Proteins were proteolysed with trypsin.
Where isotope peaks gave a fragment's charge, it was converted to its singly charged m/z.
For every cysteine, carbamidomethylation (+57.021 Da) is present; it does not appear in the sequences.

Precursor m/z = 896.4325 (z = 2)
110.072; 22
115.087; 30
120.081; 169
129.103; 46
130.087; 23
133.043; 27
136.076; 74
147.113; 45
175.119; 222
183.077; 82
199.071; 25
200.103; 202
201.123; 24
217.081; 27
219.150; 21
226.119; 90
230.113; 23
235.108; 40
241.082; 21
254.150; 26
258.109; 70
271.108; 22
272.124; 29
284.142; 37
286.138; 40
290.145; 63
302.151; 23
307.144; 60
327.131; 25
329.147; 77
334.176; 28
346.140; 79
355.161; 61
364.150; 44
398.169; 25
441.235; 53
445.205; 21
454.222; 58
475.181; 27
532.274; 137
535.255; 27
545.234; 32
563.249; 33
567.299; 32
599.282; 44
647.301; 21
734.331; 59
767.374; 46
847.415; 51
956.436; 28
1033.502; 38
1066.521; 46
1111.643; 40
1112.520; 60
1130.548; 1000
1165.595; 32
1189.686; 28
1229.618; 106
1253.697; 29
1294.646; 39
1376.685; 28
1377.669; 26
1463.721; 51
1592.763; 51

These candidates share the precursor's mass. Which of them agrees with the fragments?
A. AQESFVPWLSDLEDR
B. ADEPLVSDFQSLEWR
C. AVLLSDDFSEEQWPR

Option A: AQESFVPWLSDLEDR.

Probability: 99%
Labelled peaks: y9 (1130.548); y1 (175.119); b2 (200.103); imm. F (120.081); y4 (532.274); y10 (1229.618); b2-NH3 (183.077); internal-ESF-H2O (346.140); b3 (329.147); internal-QE (258.109); y2 (290.145); y6 (734.331); y7 (847.415); y13 (1592.763); y12 (1463.721); internal-PWLSD (599.282); internal-ESF (364.150); internal-SF (235.108); y8 (1033.502); internal-PW (284.142); b5 (563.249); b5-H2O (545.234); y11 (1376.685); internal-SFV (334.176); a5 (535.255); internal-ES (217.081); b4-H2O (398.169); internal-ES-H2O (199.071); internal-LS (201.123); internal-QE-CO (230.113); y5 (647.301)